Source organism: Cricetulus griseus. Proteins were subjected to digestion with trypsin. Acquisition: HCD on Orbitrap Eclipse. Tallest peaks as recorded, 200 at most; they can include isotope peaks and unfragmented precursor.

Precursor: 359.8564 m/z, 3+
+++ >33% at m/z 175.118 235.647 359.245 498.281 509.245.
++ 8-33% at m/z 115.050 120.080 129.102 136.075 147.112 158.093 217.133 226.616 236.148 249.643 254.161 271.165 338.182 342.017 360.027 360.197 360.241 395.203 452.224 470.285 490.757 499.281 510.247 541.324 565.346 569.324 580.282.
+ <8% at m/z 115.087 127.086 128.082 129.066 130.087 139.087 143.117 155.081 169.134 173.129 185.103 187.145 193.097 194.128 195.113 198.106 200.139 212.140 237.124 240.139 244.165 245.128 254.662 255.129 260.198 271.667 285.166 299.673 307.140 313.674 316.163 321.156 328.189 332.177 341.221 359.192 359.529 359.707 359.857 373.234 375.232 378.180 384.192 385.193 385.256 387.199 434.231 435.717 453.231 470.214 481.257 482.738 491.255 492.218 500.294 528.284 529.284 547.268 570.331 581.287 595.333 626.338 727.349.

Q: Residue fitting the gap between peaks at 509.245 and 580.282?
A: The gap equals 71.037 and corresponds to alanine (A), which has a residue mass of 71.037.

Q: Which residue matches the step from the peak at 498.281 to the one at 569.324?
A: The observed gap, 71.043, agrees with the residue mass of alanine (A), 71.037.

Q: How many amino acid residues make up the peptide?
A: Residues: 10.

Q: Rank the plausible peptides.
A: PRPFAGGGYR 0.99

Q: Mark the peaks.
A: {"175.118": "y(1)", "338.182": "y(2)", "395.203": "y(3)", "198.106": "y(3)^2", "452.224": "y(4)", "226.616": "y(4)^2", "509.245": "y(5)", "255.129": "y(5)^2", "580.282": "y(6)", "727.349": "y(7)", "490.757": "y(9)^2", "254.161": "b(2)", "498.281": "b(4)", "249.643": "b(4)^2", "569.324": "b(5)", "285.166": "b(5)^2", "626.338": "b(6)", "313.674": "b(6)^2", "158.093": "y(1)-17", "321.156": "y(2)-17", "378.180": "y(3)-17", "492.218": "y(5)-17", "481.257": "b(4)-17", "470.285": "a(4)", "541.324": "a(5)", "359.857": "precursor^3", "115.050": "int(GG)", "129.066": "int(AG)", "217.133": "int(PF-28)", "245.128": "int(PF)", "316.163": "int(PFA)", "120.080": "imm. F", "136.075": "imm. Y", "453.231": "y(4) iso1", "491.255": "y(9)^2 iso1", "499.281": "b(4) iso1", "510.247": "y(5) iso1", "570.331": "b(5) iso1", "581.287": "y(6) iso1"}